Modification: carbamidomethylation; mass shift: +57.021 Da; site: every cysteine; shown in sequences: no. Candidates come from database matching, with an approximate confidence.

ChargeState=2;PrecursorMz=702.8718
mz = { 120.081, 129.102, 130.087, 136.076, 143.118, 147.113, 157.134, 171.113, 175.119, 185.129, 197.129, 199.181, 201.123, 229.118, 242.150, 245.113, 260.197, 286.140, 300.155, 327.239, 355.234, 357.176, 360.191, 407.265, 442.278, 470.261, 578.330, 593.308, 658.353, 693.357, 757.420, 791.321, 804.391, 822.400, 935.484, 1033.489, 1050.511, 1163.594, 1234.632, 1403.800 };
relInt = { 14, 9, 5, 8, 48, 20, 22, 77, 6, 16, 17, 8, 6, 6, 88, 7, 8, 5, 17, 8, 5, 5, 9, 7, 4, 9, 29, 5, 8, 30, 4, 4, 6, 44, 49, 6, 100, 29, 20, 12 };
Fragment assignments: 120.081 (Imm-F) | 129.102 (y1-H2O) | 130.087 (y1-NH3) | 143.118 (a2) | 147.113 (y1) | 157.134 (internal LA-CO) | 171.113 (b2) | 185.129 (internal LA) | 201.123 (internal LD-CO) | 229.118 (internal LD) | 242.150 (b3) | 260.197 (y2) | 300.155 (internal ALD) | 327.239 (a4) | 355.234 (b4) | 407.265 (y3) | 470.261 (b5) | 578.330 (y5) | 693.357 (y6) | 804.391 (y7-H2O) | 822.400 (y7) | 935.484 (y8) | 1033.489 (y9-NH3) | 1050.511 (y9) | 1163.594 (y10) | 1234.632 (y11)
Peptide: GLALDLEDGNFLK [almost certain]
Modified residues: none | Monoisotopic mass: 1403.7296 Da | Cleavages seen: 10 of 12 | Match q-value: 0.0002 | Source protein: 5'-nucleotidase domain-containing protein 1 (NT5DC1, Q5TFE4) | Location: 65-77 | Residues the ladder does not order: G1-L2, G9-N10

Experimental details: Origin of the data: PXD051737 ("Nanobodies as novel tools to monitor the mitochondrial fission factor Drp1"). Source organism: Homo sapiens. The sample: strain: HEK293; material: cell lysate pull-down (bound fraction); extract: nanotrap immunoprecipitation. The digest was prepared with trypsin. Mass spectrometer used: Q Exactive HF. Note that fragments of known charge are reported as if singly charged.